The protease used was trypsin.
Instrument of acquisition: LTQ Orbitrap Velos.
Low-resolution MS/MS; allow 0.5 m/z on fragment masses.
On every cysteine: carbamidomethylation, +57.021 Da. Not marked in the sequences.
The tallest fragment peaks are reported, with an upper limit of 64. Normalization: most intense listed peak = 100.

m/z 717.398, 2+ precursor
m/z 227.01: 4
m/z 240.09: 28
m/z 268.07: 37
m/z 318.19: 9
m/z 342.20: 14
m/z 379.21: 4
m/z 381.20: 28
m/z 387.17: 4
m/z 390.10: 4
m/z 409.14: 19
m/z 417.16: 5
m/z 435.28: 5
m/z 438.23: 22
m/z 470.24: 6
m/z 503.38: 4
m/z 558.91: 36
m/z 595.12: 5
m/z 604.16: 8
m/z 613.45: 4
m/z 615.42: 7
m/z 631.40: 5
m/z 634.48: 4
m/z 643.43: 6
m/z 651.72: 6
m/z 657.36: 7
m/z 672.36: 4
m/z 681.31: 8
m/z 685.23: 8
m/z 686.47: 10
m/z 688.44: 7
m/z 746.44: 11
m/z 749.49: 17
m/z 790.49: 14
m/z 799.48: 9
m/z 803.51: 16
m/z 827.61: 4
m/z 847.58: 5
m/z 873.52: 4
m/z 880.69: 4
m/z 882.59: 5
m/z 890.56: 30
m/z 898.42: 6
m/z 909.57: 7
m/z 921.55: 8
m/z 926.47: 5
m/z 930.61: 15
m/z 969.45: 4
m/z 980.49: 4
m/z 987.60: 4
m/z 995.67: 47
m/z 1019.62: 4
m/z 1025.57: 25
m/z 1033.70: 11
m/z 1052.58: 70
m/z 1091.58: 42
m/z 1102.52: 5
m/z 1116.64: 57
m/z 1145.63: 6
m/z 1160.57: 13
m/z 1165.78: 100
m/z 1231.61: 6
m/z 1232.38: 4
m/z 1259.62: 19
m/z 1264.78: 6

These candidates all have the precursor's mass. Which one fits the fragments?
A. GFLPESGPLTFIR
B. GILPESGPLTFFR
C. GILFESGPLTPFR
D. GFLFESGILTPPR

Choice A (GFLPESGPLTFIR). The number of matched b and y ions is 13 for A, 3 for B, 3 for C and 9 for D.

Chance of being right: 99%
Ions assigned:
- 1116.64: y10
- 558.91: y10^2
- 890.56: y8
- 1259.62: b12
- 803.51: y7
- 746.44: y6
- 318.19: b3
- 688.44: b7
- 615.42: y11^2
- 898.42: b9
- 435.28: y3
- 387.17: a4
- 873.52: y8-NH3
- 613.45: b6-H2O
- 1019.62: y9